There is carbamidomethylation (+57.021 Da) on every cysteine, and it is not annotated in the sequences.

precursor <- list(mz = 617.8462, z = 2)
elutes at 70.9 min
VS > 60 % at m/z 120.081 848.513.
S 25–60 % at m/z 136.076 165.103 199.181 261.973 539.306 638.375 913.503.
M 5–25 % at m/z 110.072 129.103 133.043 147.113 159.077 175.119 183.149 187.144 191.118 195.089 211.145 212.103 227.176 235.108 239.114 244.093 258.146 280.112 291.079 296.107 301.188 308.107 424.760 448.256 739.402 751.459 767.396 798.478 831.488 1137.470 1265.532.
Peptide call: SAVMATLLFPGK
Estimated confidence: 90%
Lower-ranked matches: -
Error: -1.0 ppm
Explained intensity: 20%
Cleavages seen: 5 of 11
Protein match: Methylthioribulose-1-phosphate dehydratase (apip, Q66I75)
Precursor neutral mass: 1233.678 Da
Fragment matches: imm(F) 120.08 | y1-H2O+ 129.10 | y1+ 147.11 | b2+ 159.08 | b3+ 258.15 | y3+ 301.19 | y4+ 448.26

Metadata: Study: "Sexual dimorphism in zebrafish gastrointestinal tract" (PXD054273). The sample was taken from Danio rerio. Digestion protease: trypsin. Fragment spectra were generated by HCD and measured on Q Exactive HF.